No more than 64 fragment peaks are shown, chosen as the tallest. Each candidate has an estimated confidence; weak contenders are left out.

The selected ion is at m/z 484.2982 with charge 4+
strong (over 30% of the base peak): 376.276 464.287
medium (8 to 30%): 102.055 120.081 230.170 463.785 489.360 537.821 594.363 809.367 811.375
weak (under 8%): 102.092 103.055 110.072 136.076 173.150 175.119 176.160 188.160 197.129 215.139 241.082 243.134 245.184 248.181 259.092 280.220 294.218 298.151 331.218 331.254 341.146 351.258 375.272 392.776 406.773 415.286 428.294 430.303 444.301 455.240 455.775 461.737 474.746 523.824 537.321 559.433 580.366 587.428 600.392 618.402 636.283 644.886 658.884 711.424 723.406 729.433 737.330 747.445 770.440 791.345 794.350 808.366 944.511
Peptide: (tmt)-K(tmt)PQDFLEELK(tmt) 0.90
PTMs: a TMT 6/10/11-plex tag on the N-terminus, a TMT 6/10/11-plex tag on K1 and a TMT 6/10/11-plex tag on K10
Precursor mass error: +7.4 ppm
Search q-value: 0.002
From protein: Thrombospondin-4 (THBS4, P35443)
Protein positions: 178-187
Precursor neutral mass: 1933.164 Da
Order not fixed by the main ion series: P2-Q3
Ion assignments:
464.287  b4²⁺
376.276  y1
120.081  imm(F)
537.821  b5²⁺
230.170  intact tag
489.360  y2
102.055  imm(E)
594.363  b6²⁺
294.218  b1²⁺
618.402  y3
658.884  b7²⁺
406.773  b3²⁺
587.428  b1
747.445  y4
341.146  internal-PQD
600.392  y3-H2O
241.082  internal-EE-H2O
729.433  y4-H2O
215.139  internal-LE-CO
245.184  y2²⁺
243.134  internal-LE
559.433  a1
259.092  internal-EE
723.406  b8²⁺
455.775  b4-NH3²⁺

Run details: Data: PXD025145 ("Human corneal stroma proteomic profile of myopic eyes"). Organism(s): Homo sapiens. The sample: run type: fraction series; material: corneal stroma tissue (surgical lenticule); clinical group: myopia; tmt channels: low myopia (3 pools) and high myopia (3 pools); fraction: fraction 8. The digest was prepared with trypsin. The instrument was Q Exactive, and the fragmentation method was HCD.